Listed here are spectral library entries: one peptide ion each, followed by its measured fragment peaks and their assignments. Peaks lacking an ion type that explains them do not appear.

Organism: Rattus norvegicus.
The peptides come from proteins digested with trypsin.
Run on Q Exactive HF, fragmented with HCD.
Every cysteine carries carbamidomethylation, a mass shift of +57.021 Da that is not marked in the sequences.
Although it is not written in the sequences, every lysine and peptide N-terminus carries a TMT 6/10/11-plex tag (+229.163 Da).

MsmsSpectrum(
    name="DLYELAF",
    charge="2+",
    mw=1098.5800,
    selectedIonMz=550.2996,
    MZ=[102.056, 120.081, 136.076, 166.087, 230.170, 237.123, 345.200, 458.282, 593.352, 621.346, 722.390, 750.389, 835.478, 863.473, 934.507],
    ab=[16, 51, 11, 46, 14, 15, 8, 15, 4, 21, 12, 100, 4, 25, 5],
    label=["E immonium", "F immonium", "Y immonium", "y1", "intact tag", "y2", "b1", "b2", "a3", "b3", "a4", "b4", "a5", "b5", "b6"]
)
Estimated probability: 99%

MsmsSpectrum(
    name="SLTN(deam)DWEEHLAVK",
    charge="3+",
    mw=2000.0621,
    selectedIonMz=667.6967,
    MZ=[102.055, 110.072, 159.092, 223.157, 230.171, 251.150, 267.109, 376.276, 398.766, 475.345, 546.383, 646.362, 659.470, 671.811, 728.347, 761.388, 763.870, 947.471, 1076.507, 1205.556],
    ab=[9, 100, 12, 6, 33, 8, 6, 53, 10, 30, 70, 17, 37, 28, 11, 29, 8, 10, 17, 31],
    label=["E immonium", "H immonium", "W immonium", "int HL-CO", "intact tag", "int HL", "int EH", "y1", "y5(2+)", "y2", "y3", "b4", "y4", "b9(2+)", "b10(2+)", "b5", "b11(2+)", "b6", "b7", "b8"]
)
Estimated probability: 95%

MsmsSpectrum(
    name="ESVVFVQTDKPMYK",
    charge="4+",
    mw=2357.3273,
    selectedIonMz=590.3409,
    MZ=[101.071, 120.081, 228.136, 230.171, 376.277, 384.220, 446.244, 517.323, 539.340, 545.315, 562.850, 574.339, 620.361, 644.383, 670.383, 670.887, 725.911, 726.407, 734.917, 763.461, 767.434, 784.459, 791.452, 890.512],
    ab=[7, 100, 5, 45, 23, 7, 8, 7, 20, 48, 34, 11, 14, 100, 10, 32, 11, 16, 38, 7, 36, 8, 67, 12],
    label=["Q immonium", "F immonium", "int VQ", "intact tag", "y1", "y4(2+)", "b2", "a3", "y2", "b3", "y5(2+)", "int TDK", "y6(2+)", "b4", "y3", "y7(2+)", "y8-H2O(2+)", "y8-NH3(2+)", "y8(2+)", "a5", "y4", "y9(2+)", "b5", "b6"]
)
Estimated probability: 99%

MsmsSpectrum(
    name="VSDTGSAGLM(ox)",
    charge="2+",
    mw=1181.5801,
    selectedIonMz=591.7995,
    MZ=[102.055, 166.053, 230.171, 279.138, 301.243, 329.239, 531.294, 748.401, 758.389, 776.400, 847.440, 904.459, 1017.540],
    ab=[13, 100, 98, 15, 18, 40, 12, 12, 14, 19, 21, 60, 13],
    label=["y1-CH4SO", "y1", "intact tag", "y2", "a1", "b1", "b3", "a6", "b6-H2O", "b6", "b7", "b8", "b9"]
)
Estimated probability: 99%